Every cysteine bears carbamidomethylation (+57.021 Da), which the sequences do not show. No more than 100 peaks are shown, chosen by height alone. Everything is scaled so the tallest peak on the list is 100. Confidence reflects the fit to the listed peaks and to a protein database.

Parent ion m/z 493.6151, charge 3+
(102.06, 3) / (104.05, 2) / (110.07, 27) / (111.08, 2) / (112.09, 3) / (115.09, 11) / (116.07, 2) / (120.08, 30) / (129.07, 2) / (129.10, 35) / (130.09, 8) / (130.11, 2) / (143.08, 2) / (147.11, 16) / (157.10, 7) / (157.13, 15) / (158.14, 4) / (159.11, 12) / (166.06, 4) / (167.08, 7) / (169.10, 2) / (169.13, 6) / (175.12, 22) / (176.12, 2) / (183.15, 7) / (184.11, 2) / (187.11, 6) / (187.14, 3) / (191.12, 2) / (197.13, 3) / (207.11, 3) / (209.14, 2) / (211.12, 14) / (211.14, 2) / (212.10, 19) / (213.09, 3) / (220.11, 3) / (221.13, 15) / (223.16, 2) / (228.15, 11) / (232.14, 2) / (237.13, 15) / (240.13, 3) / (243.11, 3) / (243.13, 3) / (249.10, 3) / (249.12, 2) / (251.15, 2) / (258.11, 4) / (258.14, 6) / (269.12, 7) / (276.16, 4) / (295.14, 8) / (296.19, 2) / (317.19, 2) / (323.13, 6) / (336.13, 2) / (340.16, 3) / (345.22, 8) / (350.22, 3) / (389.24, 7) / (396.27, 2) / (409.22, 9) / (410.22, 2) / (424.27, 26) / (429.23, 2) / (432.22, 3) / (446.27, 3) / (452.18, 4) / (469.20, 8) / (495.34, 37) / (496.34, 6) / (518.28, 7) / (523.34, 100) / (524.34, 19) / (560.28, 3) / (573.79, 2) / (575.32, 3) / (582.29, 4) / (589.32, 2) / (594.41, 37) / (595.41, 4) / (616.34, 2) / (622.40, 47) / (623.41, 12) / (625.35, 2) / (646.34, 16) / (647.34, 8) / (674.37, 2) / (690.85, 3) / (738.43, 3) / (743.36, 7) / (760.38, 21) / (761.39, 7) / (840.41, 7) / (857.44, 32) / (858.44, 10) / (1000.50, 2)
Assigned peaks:
- imm E, 102.06
- imm R-NH3, 112.09
- internal-GA, 129.07
- y1-H2O, 129.10
- y1-NH3, 130.09
- y1-H2O M+1, 130.11
- y1, 147.11
- internal-PV-CO, 169.13
- internal-PN-CO, 184.11
- internal-PV, 197.13
- b2-NH3, 211.12
- internal-PN, 212.10
- b2, 228.15
- internal-NGA, 243.11
- internal-EL, 243.13
- internal-GAE, 258.11
- y2-H2O, 258.14
- internal-PNG, 269.12
- y2, 276.16
- internal-PNGA, 340.16
- y3, 389.24
- a4, 396.27
- b4, 424.27
- y8++, 429.23
- internal-PNGAE, 469.20
- a5, 495.34
- a5 M+1, 496.34
- y4, 518.28
- b5, 523.34
- b5 M+1, 524.34
- internal-PNGAEL, 582.29
- y5, 589.32
- a6, 594.41
- a6 M+1, 595.41
- b6, 622.40
- b6 M+1, 623.41
- y6, 646.34
- y6 M+1, 647.34
- y7-NH3, 743.36
- y7, 760.38
- y7 M+1, 761.39
- y8-NH3, 840.41
- y8, 857.44
- y8 M+1, 858.44
Call: ARPVVVPNGAELEK - near certain, 99%
Formula: C65H111N19O20
Explained intensity: 66%
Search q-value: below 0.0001

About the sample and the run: The sample was taken from Microbacterium sp. Sample details: strain: HG3. The protease used was trypsin. Measured on Q Exactive HF.